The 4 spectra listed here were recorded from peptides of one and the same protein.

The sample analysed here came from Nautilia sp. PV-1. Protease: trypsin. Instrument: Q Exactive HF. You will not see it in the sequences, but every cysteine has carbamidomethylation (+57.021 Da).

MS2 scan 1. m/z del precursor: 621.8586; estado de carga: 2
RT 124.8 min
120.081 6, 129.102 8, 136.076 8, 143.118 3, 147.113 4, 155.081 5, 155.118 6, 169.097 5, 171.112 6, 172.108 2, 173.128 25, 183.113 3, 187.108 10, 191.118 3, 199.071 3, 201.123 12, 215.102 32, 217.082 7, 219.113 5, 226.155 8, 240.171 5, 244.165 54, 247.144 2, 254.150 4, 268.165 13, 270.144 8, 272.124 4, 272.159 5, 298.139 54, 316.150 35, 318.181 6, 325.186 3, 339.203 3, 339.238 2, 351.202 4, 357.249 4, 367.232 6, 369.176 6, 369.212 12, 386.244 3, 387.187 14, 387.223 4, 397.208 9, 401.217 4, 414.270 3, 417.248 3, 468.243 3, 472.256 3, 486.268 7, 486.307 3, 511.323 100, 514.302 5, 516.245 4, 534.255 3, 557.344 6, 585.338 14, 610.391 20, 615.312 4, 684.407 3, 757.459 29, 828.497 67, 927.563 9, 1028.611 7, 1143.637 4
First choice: VDTVAFVPGLPK
Chance of being right: 0.99
Identified fragments: immonium F (120.081); y1-H2O+ (129.102); VA-CO internal (143.118); y1+ (147.113); PG internal (155.081); VA internal (171.112); TV-CO internal (173.128); TV-H2O internal (183.113); a2+ (187.108); AF-CO internal (191.118); DT-H2O internal (199.071); TV internal (201.123); b2+ (215.102); DT internal (217.082); AF internal (219.113); y2-H2O+ (226.155); y2+ (244.165); FV internal (247.144); VPG internal (254.150); PGL internal (268.165); TVA internal (272.159); b3-H2O+ (298.139); b3+ (316.150); VAF internal (318.181); y3-H2O+ (339.238); y3+ (357.249); VPGL internal (367.232); DTVA internal (387.187); b4-H2O+ (397.208); FVPG internal (401.217); y4+ (414.270); VAFV internal (417.248); b5-H2O+ (468.243); y5+ (511.323); y6+ (610.391); b6-H2O+ (615.312); y7+ (757.459); y8+ (828.497); y9+ (927.563); y10+ (1028.611); y11+ (1143.637)

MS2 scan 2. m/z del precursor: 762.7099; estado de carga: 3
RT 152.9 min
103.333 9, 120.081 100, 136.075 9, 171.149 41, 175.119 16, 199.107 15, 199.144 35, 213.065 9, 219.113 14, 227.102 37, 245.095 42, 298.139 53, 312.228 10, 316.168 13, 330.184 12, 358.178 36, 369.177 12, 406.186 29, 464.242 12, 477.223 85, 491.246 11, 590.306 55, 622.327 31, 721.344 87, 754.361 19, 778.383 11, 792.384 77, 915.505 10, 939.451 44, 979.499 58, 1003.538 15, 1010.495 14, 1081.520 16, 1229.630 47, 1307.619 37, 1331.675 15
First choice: VVIYM[+15.9949]PM[+15.9949]IPEAAFAMLACAR
Chance of being right: 0.99
Identified fragments: immonium F (120.081); immonium Y (136.075); a2+ (171.149); y1+ (175.119); PE-CO internal (199.107); b2+ (199.144); AF internal (219.113); PE internal (227.102); M[+15.9949]P internal (245.095); PEA internal (298.139); b3+ (312.228); AML internal (316.168); PM[+15.9949]I internal (358.178); PEAA internal (369.177); y3+ (406.186); y4+ (477.223); y5+ (590.306); b5+ (622.327); y6+ (721.344); y7+ (792.384); b8-CH4SO+ (915.505); y8+ (939.451); b8+ (979.499); y9+ (1010.495); y10+ (1081.520); y12+ (1307.619)

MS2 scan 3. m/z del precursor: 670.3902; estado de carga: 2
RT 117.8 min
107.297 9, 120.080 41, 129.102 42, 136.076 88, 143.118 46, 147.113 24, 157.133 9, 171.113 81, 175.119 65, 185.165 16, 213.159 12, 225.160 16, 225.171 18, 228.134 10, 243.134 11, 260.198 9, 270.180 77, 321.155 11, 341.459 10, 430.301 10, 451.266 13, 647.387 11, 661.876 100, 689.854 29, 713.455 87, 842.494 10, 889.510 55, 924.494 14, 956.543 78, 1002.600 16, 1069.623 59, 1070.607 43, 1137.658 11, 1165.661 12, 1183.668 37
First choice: RIITYLELYR
Chance of being right: 0.99
Identified fragments: immonium Y (136.076); y1+ (175.119); y2-NH3+ (321.155); y3+ (451.266); b5+ (647.387); prec-NH3++ (661.876); b7+ (889.510); b8+ (1002.600); b9+ (1165.661); y9+ (1183.668)

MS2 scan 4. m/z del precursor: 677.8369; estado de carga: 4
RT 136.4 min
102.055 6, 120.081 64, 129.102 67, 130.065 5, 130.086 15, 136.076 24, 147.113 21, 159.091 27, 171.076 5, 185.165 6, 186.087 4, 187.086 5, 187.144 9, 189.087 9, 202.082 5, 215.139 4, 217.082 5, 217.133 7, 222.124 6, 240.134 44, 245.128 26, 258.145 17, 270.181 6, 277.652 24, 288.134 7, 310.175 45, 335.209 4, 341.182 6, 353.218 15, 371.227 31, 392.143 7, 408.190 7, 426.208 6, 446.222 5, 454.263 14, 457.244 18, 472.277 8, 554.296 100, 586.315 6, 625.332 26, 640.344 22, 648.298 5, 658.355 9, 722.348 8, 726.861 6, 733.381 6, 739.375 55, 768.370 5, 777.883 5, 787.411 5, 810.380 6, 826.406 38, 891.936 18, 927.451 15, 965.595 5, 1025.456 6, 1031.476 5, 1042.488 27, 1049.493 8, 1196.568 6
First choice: EKITWFEDFKQTLDTSNAPFYK
Chance of being right: 0.99
Identified fragments: a1+ (102.055); immonium F (120.081); y1-H2O+ (129.102); y1-NH3+ (130.086); immonium Y (136.076); y1+ (147.113); immonium W (159.091); TS-H2O internal (171.076); NA internal (186.087); IT-CO internal (187.144); TS internal (189.087); SN internal (202.082); IT internal (215.139); DT internal (217.082); PF-CO internal (217.133); b2-H2O+ (240.134); PF internal (245.128); b2+ (258.145); y4++ (277.652); TW internal (288.134); y2+ (310.175); b3-H2O+ (353.218); b3+ (371.227); FED internal (392.143); PFY internal (408.190); b4-H2O+ (454.263); y3+ (457.244); b4+ (472.277); y4+ (554.296); y5+ (625.332); b5-H2O+ (640.344); b5+ (658.355); y6-NH3+ (722.348); b11++ (726.861); y6+ (739.375); b12-H2O++ (768.370); b6-H2O+ (787.411); y7+ (826.406); y8+ (927.451); y9-NH3+ (1025.456); b8-H2O+ (1031.476); y9+ (1042.488); b8+ (1049.493); b9+ (1196.568)

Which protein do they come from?
Acetyl-coenzyme A synthetase (acsA, B9L9V3, Nautilia profundicola).

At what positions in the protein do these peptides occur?
EKITWFEDFKQTLDTSNAPFYK (45-66), RIITYLELYR (103-112), VVIYMPMIPEAAFAMLACAR (132-151), VDTVAFVPGLPK (594-605).

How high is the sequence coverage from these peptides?
They cover 10% of the protein, 64 of its 651 residues.